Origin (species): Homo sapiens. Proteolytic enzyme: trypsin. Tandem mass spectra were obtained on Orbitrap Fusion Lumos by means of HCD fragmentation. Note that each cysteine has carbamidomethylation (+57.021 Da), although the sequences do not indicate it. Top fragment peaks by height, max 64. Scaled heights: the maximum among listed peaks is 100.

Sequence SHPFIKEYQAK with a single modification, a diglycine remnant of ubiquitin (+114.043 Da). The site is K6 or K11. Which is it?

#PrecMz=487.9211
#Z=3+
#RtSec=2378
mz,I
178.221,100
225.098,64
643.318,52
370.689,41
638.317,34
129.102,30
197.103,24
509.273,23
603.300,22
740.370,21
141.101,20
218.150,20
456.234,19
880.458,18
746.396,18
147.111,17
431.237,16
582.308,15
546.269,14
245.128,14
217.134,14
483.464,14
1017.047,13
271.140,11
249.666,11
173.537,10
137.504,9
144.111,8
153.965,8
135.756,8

Judged by y_2 at 218.150, y_4 at 509.273 and y_5 at 638.317, the fit is to K6 and not to K11. The site is K6: SHPFIK(+114.04)EYQAK.

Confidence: 0.99
Labelled peaks: 129.102 y_1-H2O, 147.111 y_1, 197.103 a_2, 218.150 y_2, 225.098 b_2, 509.273 y_4, 582.308 b_5, 638.317 y_5, 880.458 y_6